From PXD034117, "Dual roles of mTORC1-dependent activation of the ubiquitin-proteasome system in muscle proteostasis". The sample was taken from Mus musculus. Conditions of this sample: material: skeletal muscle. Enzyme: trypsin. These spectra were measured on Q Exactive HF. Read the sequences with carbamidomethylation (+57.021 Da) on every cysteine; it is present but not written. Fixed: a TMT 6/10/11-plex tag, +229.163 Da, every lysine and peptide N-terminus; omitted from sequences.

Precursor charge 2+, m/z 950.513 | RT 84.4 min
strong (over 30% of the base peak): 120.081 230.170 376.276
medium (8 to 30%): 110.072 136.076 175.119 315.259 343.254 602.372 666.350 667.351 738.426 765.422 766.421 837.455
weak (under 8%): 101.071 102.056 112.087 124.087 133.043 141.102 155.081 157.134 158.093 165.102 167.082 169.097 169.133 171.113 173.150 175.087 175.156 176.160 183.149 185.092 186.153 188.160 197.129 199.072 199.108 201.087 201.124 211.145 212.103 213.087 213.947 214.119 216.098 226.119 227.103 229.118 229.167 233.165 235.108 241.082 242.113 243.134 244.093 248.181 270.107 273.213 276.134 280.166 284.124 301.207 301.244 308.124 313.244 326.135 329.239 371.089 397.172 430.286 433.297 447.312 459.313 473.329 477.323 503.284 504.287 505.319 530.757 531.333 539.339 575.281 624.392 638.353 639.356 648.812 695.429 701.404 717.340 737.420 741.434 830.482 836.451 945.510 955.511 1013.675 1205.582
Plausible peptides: {"ISTAIDDMEAFTK": 0.99}
Modifications: only the fixed ones | Chemical formula: C78[13C]8H140N16[15N]2O27S | Share of listed intensity explained: 39% | Protein match: Deoxynucleoside triphosphate triphosphohydrolase SAMHD1 (Samhd1, Q60710) | Taxon: Mus musculus | Observed mass: 1899.011 Da | Residues the ladder does not order: I5-D6, M8-E9
Explained peaks: {"102.056": "imm E", "120.081": "imm F", "230.170": "cleaved tag", "315.259": "a1", "343.254": "b1", "376.276": "y1", "430.286": "b2", "459.313": "y2-H2O", "477.323": "y2", "531.333": "b3", "602.372": "b4", "624.392": "y3", "695.429": "y4", "830.482": "b6", "945.510": "b7", "955.511": "y6", "1205.582": "b9"}